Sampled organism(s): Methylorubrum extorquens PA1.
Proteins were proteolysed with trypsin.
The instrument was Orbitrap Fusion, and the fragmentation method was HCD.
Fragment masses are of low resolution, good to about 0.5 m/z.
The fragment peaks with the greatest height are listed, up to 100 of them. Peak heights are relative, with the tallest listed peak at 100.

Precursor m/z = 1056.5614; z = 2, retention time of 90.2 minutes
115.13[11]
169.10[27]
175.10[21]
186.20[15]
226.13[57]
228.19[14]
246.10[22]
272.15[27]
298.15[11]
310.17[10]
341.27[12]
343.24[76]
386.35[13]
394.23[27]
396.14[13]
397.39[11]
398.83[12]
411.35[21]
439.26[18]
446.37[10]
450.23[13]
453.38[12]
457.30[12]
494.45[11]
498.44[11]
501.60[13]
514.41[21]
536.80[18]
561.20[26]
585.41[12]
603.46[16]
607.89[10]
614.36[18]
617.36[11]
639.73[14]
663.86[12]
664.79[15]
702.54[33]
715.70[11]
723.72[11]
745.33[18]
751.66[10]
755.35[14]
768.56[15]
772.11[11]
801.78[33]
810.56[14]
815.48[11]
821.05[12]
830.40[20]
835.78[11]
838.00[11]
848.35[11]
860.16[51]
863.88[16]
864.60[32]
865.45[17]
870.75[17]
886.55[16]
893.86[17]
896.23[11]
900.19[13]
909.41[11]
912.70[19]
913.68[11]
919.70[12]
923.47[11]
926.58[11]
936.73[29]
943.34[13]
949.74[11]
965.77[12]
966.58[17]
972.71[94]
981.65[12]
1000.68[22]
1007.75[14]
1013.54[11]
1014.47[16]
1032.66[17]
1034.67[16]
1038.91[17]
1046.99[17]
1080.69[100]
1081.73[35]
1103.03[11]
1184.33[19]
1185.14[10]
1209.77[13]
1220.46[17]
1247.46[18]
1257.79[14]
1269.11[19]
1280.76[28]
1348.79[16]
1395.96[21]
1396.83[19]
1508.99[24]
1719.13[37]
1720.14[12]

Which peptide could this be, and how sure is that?
PAPQPLLDAEPAPLPFDPAR
Confidence: near certain
Alternative assignments: none found

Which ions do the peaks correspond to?
b2 (169.10) | y1 (175.10) | y2-H2O (228.19) | y2 (246.10) | y3 (343.24) | b4 (394.23) | y6 (702.54) | y7 or b8-NH3 (815.48) | y16^2 (860.16) | b9-NH3 (886.55) | y8 (912.70) | y8+i (913.68) | y9-NH3 (966.58) | y18^2 (972.71) | b10 (1032.66) | y10 (1080.69) | y10+i (1081.73) | y11 (1209.77) | y12 (1280.76) | y13 (1395.96) | y13+i (1396.83) | y14 (1508.99) | y16 (1719.13) | y16+i (1720.14)

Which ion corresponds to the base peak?
You are looking at y10 at m/z 1080.69, which corresponds to the last 10 residues (PAPLPFDPAR), charge 1+.

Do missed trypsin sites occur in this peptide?
No, none.

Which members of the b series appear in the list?
b2, b4 and b10.

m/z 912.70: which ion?
m/z 912.70 is assigned as y8, that is, the last 8 residues (PLPFDPAR), charge 1+.